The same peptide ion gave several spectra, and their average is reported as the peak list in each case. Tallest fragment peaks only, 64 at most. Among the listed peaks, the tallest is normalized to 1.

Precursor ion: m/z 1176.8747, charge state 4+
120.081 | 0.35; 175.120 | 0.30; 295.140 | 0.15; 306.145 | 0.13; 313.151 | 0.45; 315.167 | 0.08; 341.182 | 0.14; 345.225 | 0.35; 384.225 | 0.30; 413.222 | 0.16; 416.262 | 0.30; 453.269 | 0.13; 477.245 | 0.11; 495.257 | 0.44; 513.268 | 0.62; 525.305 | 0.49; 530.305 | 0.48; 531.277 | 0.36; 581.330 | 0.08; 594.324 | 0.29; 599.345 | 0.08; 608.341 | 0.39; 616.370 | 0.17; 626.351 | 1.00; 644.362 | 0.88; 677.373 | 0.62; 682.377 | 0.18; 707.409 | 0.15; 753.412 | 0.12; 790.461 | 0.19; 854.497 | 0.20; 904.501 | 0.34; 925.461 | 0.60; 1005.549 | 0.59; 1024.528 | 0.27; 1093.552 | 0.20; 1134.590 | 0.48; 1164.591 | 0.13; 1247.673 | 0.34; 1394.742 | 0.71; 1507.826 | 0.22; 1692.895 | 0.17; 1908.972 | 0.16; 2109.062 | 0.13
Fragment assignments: 175.12 [y1], 345.23 [y3], 416.26 [y4], 530.31 [y5], 677.37 [y6], 790.46 [y7], 904.50 [y8], 1005.55 [y9], 1134.59 [y10], 1247.67 [y11], 1394.74 [y12], 1507.83 [y13], 1692.90 [y15], 1908.97 [y17], 531.28 [b6], 644.36 [b7], 854.50 [b9], 341.18 [b4-H2O], 513.27 [b6-H2O], 626.35 [b7-H2O], 616.37 [a7], 295.14 [internal PTN-H2O], 306.15 [internal SAF], 313.15 [internal PTN], 315.17 [internal TNV], 453.27 [internal PIIE], 525.31 [internal PTNVI], 682.38 [internal PIIETQ], 120.08 [immonium F]
Call: TGSLTALPIIETQAGDVSAFVPTNVISITDGQIFLETNLFNAGIR
Posterior probability: 0.90
Mods: none
Theoretical neutral mass: 4703.4698 Da
Backbone bonds with an ion: 17 of 44
Organism: Escherichia coli

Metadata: The sample under study is from Escherichia coli. The method of fragmentation was HCD.